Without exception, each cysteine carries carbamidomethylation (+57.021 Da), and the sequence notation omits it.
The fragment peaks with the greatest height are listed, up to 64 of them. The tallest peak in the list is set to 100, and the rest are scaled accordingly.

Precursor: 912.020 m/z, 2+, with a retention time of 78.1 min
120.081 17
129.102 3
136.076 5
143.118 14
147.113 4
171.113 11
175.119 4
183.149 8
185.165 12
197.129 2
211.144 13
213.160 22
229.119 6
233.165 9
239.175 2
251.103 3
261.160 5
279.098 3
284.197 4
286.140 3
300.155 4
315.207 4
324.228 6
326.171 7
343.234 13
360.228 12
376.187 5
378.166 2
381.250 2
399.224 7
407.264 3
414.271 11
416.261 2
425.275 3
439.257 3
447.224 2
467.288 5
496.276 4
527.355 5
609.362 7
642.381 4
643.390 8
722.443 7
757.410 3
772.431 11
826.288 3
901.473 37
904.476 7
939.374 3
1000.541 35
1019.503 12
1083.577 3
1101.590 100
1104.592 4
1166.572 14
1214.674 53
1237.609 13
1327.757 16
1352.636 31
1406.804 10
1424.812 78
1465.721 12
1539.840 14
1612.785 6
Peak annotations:
* 175.119 = y1
* 416.261 = y3
* 643.390 = y5
* 772.431 = y6
* 901.473 = y7
* 1000.541 = y8
* 1101.590 = y9
* 1214.674 = y10
* 1327.757 = y11
* 1424.812 = y12
* 1539.840 = y13
* 171.113 = b2
* 284.197 = b3
* 399.224 = b4
* 496.276 = b5
* 609.362 = b6
* 722.443 = b7
* 1083.577 = y9-H2O
* 1406.804 = y12-H2O
* 143.118 = a2
* 183.149 = PL-CO internal
* 211.144 = PL internal
* 229.119 = LD internal
* 324.228 = PLL internal
* 326.171 = LDP internal
* 425.275 = PLLT internal
* 439.257 = LLDP internal
Proposed sequence: GLLDPLLTVEENLQIR
P(correct): 0.99
Calculated mass: 1822.0200 Da; Share of listed intensity explained: 63%; Bond coverage: 12 of 15; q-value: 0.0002; Precursor neutral mass: 1822.025 Da; Cleavage: one end was not made by the enzyme; Stretches of unproven order: G1-L2, N12-L13, Q14-I15

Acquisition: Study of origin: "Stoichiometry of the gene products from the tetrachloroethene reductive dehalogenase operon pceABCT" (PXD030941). Cleavage enzyme: trypsin. Acquisition was done on Orbitrap Exploris 480.